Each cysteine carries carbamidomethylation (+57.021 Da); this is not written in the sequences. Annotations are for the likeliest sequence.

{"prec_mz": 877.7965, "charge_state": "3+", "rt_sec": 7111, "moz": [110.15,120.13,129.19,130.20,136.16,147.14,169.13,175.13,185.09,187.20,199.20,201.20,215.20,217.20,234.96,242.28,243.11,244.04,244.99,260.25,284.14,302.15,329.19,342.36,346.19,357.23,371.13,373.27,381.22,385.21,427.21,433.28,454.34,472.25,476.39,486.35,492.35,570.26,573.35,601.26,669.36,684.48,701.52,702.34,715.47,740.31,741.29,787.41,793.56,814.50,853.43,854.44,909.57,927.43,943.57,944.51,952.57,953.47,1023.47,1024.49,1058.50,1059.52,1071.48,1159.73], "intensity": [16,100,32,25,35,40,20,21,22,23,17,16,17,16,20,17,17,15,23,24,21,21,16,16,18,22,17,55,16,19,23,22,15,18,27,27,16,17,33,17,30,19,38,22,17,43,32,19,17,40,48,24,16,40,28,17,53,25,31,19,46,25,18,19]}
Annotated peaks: no ion series assigned
Sequence: no peptide assigned
Observed mass: 2630.368 Da

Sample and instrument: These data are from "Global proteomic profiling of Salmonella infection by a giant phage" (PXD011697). Sample organism: Salmonella phage SPN3US. Recorded for this sample: material: cells; medium: M9CA medium with glucose. For digestion, trypsin was used. Source instrument: Orbitrap Fusion Lumos. The fragment scans are low resolution (about ±0.5 m/z).